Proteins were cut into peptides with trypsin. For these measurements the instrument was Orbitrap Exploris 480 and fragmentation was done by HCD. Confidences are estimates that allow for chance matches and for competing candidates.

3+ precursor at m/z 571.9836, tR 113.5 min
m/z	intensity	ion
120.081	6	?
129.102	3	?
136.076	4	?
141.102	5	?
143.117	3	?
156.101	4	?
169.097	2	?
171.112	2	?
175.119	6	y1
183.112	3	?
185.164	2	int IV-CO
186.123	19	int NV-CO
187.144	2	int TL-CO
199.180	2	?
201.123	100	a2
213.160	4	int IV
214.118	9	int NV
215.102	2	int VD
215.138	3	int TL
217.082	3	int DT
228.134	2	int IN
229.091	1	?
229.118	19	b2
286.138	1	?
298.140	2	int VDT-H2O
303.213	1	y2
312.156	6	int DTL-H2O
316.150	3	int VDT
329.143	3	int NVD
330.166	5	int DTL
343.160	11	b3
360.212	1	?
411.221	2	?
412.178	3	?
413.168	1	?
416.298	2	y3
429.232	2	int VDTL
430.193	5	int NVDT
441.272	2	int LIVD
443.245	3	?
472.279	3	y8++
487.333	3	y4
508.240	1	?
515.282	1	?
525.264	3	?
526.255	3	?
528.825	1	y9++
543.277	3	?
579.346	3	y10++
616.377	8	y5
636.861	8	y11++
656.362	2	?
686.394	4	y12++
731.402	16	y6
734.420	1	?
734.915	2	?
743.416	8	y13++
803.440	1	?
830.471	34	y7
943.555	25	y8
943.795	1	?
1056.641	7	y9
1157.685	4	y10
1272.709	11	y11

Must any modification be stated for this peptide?
Modifications to report: none.

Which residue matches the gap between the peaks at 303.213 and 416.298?
The peaks are 113.085 apart, matching leucine or isoleucine (L/I) with residue mass 113.084.

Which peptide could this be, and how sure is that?
DINVDTLIVDEALKR, 0.99

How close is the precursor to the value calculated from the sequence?
The deviation from the calculated m/z of 571.9842 is -1.1 ppm.

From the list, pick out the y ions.
y1, y2, y3, y4, y5, y6, y7, y8, y9, y10, y11, y12 and y13.